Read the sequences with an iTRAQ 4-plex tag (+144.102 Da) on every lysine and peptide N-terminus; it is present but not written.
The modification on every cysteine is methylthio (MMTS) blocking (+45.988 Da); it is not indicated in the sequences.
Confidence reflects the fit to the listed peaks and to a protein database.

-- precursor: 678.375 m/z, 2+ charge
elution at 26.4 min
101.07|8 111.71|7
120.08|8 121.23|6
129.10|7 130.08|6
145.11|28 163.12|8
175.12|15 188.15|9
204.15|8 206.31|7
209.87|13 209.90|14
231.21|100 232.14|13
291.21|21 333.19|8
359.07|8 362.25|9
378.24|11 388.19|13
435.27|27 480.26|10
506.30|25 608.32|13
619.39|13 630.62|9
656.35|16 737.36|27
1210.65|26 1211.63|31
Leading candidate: STFQEIAGSK (confident)
Modified residues: only the fixed ones
Calculated monoisotopic mass: 1354.7336 Da
Neutral mass: 1354.735 Da
Cleavage: one end was not made by the enzyme
Fragment assignments:
101.07 imm Q
120.08 imm F
145.11 intact tag
204.15 a1
232.14 b1
291.21 y1
333.19 b2
378.24 y2
435.27 y3
480.26 b3
506.30 y4
608.32 b4
619.39 y5
737.36 b5

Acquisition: Organisms in this study: Triticum aestivum and Triticum turgidum subsp. durum. Recorded for this sample: material: wholemeal flour (grain); extract: total extractable protein (50% 1-propanol, Tris-HCl, DTT), tryptic peptides; itraq mix: control cultivar (114, 116) and ATI-silenced line (115, 117). The digesting enzyme was trypsin. The data come from Q Exactive HF.